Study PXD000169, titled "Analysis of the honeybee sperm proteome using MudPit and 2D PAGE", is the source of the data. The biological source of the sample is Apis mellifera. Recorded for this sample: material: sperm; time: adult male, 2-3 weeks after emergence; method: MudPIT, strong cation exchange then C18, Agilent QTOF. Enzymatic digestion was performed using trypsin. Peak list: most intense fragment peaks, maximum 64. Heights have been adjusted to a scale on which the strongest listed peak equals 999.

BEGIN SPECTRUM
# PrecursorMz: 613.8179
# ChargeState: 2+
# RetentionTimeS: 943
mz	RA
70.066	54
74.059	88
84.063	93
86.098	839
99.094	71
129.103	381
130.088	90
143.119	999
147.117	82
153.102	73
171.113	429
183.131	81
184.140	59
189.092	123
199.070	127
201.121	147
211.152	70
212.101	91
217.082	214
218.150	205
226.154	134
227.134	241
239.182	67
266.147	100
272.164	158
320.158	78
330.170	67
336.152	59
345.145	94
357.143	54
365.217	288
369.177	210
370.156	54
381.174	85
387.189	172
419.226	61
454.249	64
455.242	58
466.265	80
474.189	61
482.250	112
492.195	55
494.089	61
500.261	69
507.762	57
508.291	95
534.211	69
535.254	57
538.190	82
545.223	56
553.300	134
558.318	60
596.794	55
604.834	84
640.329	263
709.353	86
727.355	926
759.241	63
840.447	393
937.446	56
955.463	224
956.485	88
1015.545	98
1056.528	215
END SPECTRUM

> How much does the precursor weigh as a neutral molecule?
1225.621 Da, found by subtracting 1.00728 from the m/z and multiplying the difference by 2.

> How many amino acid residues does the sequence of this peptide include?
Residues: 12.

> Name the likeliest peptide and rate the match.
GLTDISSSTFAK
Confidence in the match: 99%

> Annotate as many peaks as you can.
ion	m/z
y1	147.117
y2	218.150
y3	365.217
y4	466.265
y5	553.300
y6	640.329
y7	727.355
y8	840.447
y9	955.463
y10	1056.528
b2	171.113
b3	272.164
b4	387.189
y1-H2O	129.103
y1-NH3	130.088
y2-NH3	201.121
y7-H2O	709.353
y9-H2O	937.446
b2-H2O	153.102
b4-H2O	369.177
a2	143.119
internal-TD-H2O	199.070
internal-TD	217.082
internal-TFA	320.158
internal-LTD	330.170
internal-STF	336.152
immonium T	74.059
immonium L/I	86.098

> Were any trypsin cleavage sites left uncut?
None.